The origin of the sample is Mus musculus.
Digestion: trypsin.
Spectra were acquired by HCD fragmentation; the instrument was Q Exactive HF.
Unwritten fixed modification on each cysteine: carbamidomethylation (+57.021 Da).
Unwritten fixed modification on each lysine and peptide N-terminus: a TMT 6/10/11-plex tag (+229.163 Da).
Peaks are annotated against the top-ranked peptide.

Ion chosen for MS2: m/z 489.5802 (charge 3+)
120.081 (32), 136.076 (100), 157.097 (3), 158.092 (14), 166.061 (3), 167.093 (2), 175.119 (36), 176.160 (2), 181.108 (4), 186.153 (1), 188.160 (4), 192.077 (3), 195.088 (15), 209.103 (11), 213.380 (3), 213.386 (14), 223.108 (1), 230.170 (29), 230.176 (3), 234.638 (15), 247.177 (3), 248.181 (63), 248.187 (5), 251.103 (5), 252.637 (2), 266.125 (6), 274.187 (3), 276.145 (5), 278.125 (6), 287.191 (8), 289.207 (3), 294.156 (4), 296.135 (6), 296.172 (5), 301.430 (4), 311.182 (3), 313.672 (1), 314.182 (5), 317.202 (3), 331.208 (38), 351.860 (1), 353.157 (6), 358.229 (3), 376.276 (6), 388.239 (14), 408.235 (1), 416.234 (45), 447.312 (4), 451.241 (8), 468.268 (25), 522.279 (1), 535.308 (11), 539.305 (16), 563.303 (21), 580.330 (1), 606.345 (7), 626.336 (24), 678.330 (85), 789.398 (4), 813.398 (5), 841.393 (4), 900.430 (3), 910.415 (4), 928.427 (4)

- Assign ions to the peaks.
  136.08 imm. Y | 678.33 b4 | 416.23 b2 | 331.21 y3 | 175.12 y1 | 120.08 imm. F | 230.17 whole tag | 468.27 y4 | 626.34 y6 | 563.30 b3 | 539.31 y5 | 195.09 int. HG | 234.64 y4^2 | 158.09 y1-NH3 | 388.24 a2 | 209.10 int. AH | 535.31 a3 | 287.19 b1 | 451.24 y4-NH3 | 296.14 int. SAH | 266.13 int. AHG | 278.13 int. SAH-H2O | 353.16 int. SAHG | 314.18 y3-NH3 | 813.40 a5 | 251.10 int. YS | 841.39 b5 | 789.40 y7 | 294.16 int. HGV | 181.11 int. AH-CO | 910.42 b6-H2O | 928.43 b6 | 157.10 int. GV | 274.19 y2 | 900.43 a6 | 167.09 int. HG-CO | 522.28 y5-NH3 | 313.67 y6^2 | 223.11 int. YS-CO

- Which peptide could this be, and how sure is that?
  GEFDYSAHGVR (99%)